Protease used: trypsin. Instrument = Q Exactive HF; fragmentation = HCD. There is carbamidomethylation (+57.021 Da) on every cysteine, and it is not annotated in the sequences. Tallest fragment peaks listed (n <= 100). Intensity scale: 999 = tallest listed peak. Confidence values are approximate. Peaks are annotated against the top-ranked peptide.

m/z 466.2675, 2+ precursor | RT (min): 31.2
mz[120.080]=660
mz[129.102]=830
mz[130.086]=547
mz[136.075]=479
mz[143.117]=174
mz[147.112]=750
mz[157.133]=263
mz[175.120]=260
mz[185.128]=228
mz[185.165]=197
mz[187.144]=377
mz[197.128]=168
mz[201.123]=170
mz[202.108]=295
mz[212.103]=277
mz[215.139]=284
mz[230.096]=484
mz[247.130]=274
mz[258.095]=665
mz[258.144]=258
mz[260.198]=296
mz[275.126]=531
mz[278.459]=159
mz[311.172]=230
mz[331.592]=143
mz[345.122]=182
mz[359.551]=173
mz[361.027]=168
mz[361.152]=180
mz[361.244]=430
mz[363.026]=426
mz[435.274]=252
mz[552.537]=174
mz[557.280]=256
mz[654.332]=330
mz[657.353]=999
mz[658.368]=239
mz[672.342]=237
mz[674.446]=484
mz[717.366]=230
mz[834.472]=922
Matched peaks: 129.102: y1-H2O, 130.086: y1-NH3, 147.112: y1, 230.096: a2, 258.095: b2, 260.198: y2, 345.122: b3, 361.152: int CSL, 361.244: y3, 654.332: b6-H2O, 672.342: b6, 674.446: y6, 834.472: y7
ID: PCSLLTLK, probability 0.99
Chemical formula: C41H74N10O12S; Mass error: -0.4 ppm; Explained intensity: 43%; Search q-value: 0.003; Order not shown by the fragments: none